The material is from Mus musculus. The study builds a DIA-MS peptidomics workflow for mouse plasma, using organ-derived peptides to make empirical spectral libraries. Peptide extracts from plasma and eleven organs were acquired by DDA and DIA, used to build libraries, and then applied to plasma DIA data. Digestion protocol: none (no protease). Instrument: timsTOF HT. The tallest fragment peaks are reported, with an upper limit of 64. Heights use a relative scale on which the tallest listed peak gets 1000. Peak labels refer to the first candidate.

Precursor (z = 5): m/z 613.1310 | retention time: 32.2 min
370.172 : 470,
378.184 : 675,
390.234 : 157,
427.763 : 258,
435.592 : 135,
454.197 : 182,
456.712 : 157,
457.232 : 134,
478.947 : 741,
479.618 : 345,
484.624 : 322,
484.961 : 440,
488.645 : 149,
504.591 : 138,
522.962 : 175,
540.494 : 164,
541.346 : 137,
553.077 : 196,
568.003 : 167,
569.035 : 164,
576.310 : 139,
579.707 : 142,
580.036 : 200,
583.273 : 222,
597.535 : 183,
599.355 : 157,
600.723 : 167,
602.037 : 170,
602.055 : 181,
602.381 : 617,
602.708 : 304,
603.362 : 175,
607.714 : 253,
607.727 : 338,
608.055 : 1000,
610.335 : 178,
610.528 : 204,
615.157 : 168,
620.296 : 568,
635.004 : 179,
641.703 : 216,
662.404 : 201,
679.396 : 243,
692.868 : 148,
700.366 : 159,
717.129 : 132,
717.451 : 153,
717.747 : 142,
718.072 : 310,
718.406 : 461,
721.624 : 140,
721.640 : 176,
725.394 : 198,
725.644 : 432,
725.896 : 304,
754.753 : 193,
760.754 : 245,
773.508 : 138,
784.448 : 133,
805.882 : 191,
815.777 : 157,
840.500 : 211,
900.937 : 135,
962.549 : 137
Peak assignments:
y6: 717.451
y7++: 427.763
y11++: 662.404
y12+++: 484.624
y13+++: 522.962
y14++: 840.500
y15+++: 603.362
y16+++: 641.703
y17+++: 679.396
y18+++: 717.747
b4: 620.296
b12++: 805.882
y12+++ 13C: 484.961
Best hit: YNRWYQDLDKIDQKDLIHKVKTEL
How sure: highly likely
Lower-ranked matches: -
Modified residues: none; Elemental formula: C139H217N37O41; Share of listed intensity explained: 21%; Cleavages seen: 11 of 23; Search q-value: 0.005; Protein's organism: Mus musculus; Observed mass: 3060.619 Da